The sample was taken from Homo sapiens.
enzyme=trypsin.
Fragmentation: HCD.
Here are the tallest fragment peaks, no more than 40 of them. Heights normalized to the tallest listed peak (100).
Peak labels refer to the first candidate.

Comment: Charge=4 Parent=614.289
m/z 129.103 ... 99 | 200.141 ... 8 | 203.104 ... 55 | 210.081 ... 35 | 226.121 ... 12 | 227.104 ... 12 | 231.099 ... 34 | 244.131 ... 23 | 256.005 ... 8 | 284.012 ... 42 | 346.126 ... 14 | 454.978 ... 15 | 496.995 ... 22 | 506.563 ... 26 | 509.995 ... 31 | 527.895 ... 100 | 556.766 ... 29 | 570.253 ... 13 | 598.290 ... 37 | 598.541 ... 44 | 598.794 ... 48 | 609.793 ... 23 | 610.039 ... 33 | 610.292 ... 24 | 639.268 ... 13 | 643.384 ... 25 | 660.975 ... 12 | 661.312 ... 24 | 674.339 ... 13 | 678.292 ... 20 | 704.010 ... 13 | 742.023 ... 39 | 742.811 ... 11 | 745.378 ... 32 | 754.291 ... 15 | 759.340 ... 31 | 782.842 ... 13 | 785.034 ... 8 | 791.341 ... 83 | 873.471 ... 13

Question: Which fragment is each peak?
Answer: 129.103 (y1-H2O) | 200.141 (int(AK)) | 203.104 (a2) | 227.104 (int(PE)) | 231.099 (b2) | 244.131 (int(DK)) | 346.126 (b3) | 527.895 (y13^3) | 556.766 (y19^4) | 570.253 (y9^2) | 598.290 (precursor-CH4SO^4) | 598.541 (precursor-CH4SO^4+i) | 598.794 (precursor-CH4SO^4+2i) | 609.793 (precursor-H2O^4) | 610.039 (precursor-NH3^4) | 610.292 (precursor-NH3^4+i) | 639.268 (y5) | 660.975 (y17^3) | 661.312 (y17^3+i) | 674.339 (b6) | 678.292 (y11^2) | 742.023 (y19^3) | 742.811 (y12^2) | 745.378 (b7) | 754.291 (y6) | 759.340 (y13-CH4SO^2) | 785.034 (y20^3) | 791.341 (y13^2) | 873.471 (b8)

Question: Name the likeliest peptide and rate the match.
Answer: TEDKSLAKPETDKEQDSEM(ox)EK (secure, 99%)